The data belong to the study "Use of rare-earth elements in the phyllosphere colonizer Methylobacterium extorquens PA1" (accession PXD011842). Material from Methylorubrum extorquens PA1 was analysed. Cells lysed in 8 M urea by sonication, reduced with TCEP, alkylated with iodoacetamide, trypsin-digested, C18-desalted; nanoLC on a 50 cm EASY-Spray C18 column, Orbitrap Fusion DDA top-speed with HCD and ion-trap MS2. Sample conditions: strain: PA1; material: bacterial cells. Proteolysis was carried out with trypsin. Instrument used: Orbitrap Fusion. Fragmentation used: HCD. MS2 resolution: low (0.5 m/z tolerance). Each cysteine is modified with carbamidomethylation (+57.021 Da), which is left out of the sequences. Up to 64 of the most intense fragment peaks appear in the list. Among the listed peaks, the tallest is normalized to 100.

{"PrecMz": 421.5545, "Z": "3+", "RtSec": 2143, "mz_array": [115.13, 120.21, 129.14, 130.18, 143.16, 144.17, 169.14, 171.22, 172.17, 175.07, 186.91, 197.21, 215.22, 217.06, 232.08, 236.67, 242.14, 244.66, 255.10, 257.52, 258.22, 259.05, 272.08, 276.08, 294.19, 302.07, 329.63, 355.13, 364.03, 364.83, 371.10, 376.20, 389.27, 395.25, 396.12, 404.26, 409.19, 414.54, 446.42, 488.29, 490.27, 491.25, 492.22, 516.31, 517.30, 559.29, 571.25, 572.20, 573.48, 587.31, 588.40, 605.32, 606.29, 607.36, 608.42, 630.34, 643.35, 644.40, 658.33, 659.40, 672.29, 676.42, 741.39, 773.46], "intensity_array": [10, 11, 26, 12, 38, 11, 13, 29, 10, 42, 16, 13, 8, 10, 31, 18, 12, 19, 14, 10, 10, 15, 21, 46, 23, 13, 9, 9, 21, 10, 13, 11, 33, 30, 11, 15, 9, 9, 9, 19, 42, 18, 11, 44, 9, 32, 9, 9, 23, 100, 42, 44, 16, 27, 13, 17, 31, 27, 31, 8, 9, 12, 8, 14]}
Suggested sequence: DRPFAADTITR
Probability correct: 0.99
Theoretical neutral mass: 1261.6415 Da; Mass error: +0.1 ppm; Intensity explained: 44%; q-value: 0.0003; Order taken from the database: D1-R2, P3-F4
Ion assignments:
- 120.21: immonium F
- 175.07: y1
- 255.10: b2-17
- 272.08: b2
- 276.08: y2
- 294.19: b5^2 or y5-18^2
- 329.63: b6^2 or y6-18^2
- 389.27: y3
- 490.27: y4
- 491.25: y4 13C
- 516.31: b4
- 517.30: b4 13C
- 587.31: b5
- 588.40: b5 13C
- 605.32: y5
- 606.29: y5 13C
- 658.33: b6
- 659.40: b6 13C
- 676.42: y6